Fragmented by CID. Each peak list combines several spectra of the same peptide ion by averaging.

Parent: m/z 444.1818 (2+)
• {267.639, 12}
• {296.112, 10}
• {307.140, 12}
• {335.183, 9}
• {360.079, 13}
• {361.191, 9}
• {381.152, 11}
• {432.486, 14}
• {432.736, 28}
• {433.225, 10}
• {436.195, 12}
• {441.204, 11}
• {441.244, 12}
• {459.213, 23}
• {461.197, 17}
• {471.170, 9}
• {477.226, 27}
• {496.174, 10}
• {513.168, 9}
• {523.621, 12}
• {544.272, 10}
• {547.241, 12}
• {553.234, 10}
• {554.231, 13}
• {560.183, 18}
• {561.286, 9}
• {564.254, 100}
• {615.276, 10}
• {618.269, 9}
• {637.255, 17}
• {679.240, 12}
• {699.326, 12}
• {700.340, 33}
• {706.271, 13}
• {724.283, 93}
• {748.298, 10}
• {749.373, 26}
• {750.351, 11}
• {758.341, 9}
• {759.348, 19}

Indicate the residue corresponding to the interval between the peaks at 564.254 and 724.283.
gap=160.029; residue=cysteine (C) with carbamidomethylation; residue mass=160.031

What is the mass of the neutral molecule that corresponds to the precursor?
The m/z less the proton mass (1.00728), all multiplied by 2, is 886.349 Da.

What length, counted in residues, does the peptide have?
Residues: 7.

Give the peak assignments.
477.23 = y4 | 564.25 = y5 +S | 724.28 = y6 +C[Carbamidomethyl] | 459.21 = y4-H2O | 547.24 = y5-NH3 | 706.27 = y6-H2O | 296.11 = a2

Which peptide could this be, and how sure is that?
YC[Carbamidomethyl]SENSK (firm, 99%)

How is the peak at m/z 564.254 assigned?
The identity of the m/z 564.254 peak is y5: the last 5 residues (SENSK), charge 1+.

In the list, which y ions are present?
y4, y5 and y6.

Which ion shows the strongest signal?
The signal at m/z 564.254 corresponds to y5, namely the last 5 residues (SENSK), charge 1+.